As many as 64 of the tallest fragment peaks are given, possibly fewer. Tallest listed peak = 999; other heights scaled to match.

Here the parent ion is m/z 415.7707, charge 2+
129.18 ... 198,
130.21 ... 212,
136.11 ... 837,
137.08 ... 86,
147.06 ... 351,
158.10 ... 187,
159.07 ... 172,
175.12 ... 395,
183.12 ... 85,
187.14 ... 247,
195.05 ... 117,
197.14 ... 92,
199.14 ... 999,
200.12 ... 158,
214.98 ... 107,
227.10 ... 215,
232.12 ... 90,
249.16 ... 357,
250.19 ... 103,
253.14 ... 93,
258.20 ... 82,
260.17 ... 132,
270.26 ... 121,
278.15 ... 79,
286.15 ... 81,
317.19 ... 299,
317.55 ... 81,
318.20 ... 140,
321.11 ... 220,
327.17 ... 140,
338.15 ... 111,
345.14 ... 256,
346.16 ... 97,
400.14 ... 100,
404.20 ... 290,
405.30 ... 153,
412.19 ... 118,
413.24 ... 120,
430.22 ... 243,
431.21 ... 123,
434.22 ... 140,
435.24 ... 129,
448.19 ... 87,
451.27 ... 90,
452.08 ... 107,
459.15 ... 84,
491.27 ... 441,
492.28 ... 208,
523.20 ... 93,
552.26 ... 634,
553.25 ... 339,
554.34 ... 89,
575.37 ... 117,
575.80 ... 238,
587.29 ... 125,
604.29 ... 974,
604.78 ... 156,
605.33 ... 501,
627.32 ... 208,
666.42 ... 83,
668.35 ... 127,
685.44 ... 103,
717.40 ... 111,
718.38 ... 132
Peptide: LIISSGIK
Reliability: secure
Also possible: none in contention
Modifications: none; Chemical formula: C38H71N9O11; Calculated mass: 829.5273 Da; Bonds covered: 7 of 7; Source protein: CMP/dCMP deaminase, zinc-binding (Tery_2084, Q113J9); Protein positions: 117-124; Measured neutral mass: 829.527 Da; Order not fixed by the main ion series: none
Peak annotations: y1 147.06; a2 199.14; b2 227.10; y2 260.17; y3 317.19; y4 404.20; y5 491.27; y6-NH3 587.29; y6 604.29; b7-H2O 666.42; y7 717.40

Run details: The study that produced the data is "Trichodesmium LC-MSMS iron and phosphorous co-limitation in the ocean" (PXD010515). Sample: Trichodesmium erythraeum IMS101. Sample details: strain: IMS101. The protein sample was treated with trypsin for digestion. Mass spectrometer used: Orbitrap Fusion. Fragment masses are of low resolution, good to about 0.5 m/z.